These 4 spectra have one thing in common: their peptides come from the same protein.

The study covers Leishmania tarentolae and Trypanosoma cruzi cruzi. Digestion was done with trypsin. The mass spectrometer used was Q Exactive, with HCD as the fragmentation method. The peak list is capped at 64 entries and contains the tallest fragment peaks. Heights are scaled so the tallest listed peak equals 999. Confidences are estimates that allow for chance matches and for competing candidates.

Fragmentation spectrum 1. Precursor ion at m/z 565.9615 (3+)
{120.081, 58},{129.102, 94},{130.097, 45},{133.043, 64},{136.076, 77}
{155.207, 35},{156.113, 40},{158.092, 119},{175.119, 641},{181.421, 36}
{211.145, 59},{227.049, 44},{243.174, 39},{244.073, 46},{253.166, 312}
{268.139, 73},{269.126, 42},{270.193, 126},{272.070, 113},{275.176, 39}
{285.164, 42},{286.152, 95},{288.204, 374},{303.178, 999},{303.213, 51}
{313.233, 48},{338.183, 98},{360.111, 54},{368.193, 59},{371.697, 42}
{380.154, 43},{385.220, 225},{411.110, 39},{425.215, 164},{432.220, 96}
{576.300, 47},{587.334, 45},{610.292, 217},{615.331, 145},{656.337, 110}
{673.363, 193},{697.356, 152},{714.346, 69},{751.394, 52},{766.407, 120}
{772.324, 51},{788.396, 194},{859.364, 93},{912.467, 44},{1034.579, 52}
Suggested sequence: LRDVMHRDQIEQR (0.99)
What each peak is: 175.12 [y1] | 303.18 [y2] | 432.22 [y3] | 673.36 [y5] | 788.40 [y6] | 656.34 [y10 2+] | 270.19 [b2] | 385.22 [b3] | 615.33 [b5] | 697.36 [b11 2+] | 158.09 [y1-NH3] | 286.15 [y2-NH3] | 253.17 [b2-NH3] | 368.19 [b3-NH3] | 587.33 [a5]

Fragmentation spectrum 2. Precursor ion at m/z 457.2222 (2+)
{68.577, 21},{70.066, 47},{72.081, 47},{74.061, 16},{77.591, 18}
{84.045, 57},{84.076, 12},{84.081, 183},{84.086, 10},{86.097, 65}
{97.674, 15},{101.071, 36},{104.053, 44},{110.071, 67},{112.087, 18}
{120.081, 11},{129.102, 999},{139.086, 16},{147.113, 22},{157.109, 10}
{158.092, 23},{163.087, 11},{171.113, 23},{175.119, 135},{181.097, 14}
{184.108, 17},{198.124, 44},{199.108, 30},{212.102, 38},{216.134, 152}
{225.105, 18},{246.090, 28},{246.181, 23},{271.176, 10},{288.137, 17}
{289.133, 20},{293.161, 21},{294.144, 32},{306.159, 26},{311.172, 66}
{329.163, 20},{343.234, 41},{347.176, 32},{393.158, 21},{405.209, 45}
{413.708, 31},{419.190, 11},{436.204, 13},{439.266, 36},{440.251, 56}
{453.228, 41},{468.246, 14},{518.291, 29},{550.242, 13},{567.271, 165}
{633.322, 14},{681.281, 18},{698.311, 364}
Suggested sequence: SKMNFMR (0.99)
What each peak is: 175.12 [y1] | 306.16 [y2] | 453.23 [y3] | 567.27 [y4] | 698.31 [y5] | 413.71 [y6 2+] | 216.13 [b2] | 347.18 [b3] | 157.11 [y1-H2O] | 158.09 [y1-NH3] | 289.13 [y2-NH3] | 436.20 [y3-NH3] | 550.24 [y4-NH3] | 681.28 [y5-NH3] | 198.12 [b2-H2O] | 199.11 [b2-NH3] | 329.16 [b3-H2O] | 393.16 [internal MNF] | 84.08 [immonium K-NH3] | 104.05 [immonium M] | 112.09 [immonium R-NH3] | 120.08 [immonium F]

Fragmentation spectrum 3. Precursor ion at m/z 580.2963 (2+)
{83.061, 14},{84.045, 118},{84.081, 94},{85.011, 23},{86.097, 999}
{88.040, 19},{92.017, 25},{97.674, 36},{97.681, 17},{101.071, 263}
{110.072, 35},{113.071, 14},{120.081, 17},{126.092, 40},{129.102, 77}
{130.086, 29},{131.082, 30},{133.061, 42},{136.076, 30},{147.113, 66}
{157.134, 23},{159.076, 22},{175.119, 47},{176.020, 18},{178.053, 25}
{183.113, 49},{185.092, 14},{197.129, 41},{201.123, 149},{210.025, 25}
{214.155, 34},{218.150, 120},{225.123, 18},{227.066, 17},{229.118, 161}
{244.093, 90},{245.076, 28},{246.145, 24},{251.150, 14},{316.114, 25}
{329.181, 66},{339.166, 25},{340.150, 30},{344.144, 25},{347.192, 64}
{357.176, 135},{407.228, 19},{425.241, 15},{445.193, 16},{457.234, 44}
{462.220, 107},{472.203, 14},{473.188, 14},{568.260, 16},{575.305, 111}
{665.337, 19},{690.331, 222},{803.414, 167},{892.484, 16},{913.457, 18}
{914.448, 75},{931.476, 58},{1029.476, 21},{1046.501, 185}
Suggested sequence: IDQLDLDEAK (0.99)
What each peak is: 147.11 [y1] | 218.15 [y2] | 347.19 [y3] | 462.22 [y4] | 575.31 [y5] | 690.33 [y6] | 803.41 [y7] | 931.48 [y8] | 1046.50 [y9] | 229.12 [b2] | 357.18 [b3] | 129.10 [y1-H2O] | 130.09 [y1-NH3] | 445.19 [y4-NH3] | 913.46 [y8-H2O] | 914.45 [y8-NH3] | 457.23 [y8-H2O 2+] | 1029.48 [y9-NH3] | 339.17 [b3-H2O] | 340.15 [b3-NH3] | 568.26 [b5-NH3] | 201.12 [a2] | 329.18 [a3] | 227.07 [internal DE-H2O] | 244.09 [internal DQ] | 245.08 [internal DE] | 316.11 [internal DEA] | 344.14 [internal DLD] | 472.20 [internal DQLD] | 473.19 [internal DLDE] | 84.05 [immonium E-H2O] | 84.08 [immonium K-NH3] | 86.10 [immonium L/I] | 88.04 [immonium D] | 101.07 [immonium Q]

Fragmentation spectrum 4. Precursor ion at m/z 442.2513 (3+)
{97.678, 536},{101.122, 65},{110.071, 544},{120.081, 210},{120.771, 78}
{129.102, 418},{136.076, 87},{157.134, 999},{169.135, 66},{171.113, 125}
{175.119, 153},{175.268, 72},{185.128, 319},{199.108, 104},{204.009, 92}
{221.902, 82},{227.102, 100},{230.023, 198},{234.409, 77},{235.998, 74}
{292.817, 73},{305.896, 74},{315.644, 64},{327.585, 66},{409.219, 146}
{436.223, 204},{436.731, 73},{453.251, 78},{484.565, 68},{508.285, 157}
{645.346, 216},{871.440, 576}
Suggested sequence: ALIGVPEHVSFR (0.99)
What each peak is: 175.12 [y1] | 409.22 [y3] | 508.29 [y4] | 645.35 [y5] | 871.44 [y7] | 436.22 [y7 2+] | 185.13 [b2] | 157.13 [a2] | 171.11 [internal IG] | 199.11 [internal PE-CO] | 227.10 [internal PE] | 110.07 [immonium H] | 120.08 [immonium F]

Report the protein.
Ribosomal protein L30 ferredoxin-like fold domain-containing protein (LtaPh_0408300, A0A640K8G1, Leishmania tarentolae).

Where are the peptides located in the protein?
IDQLDLDEAK (198-207), ALIGVPEHVSFR (208-219), SKMNFMR (242-248), LRDVMHRDQIEQR (254-266).

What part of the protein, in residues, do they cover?
That is 42 of 291 residues, so 14%.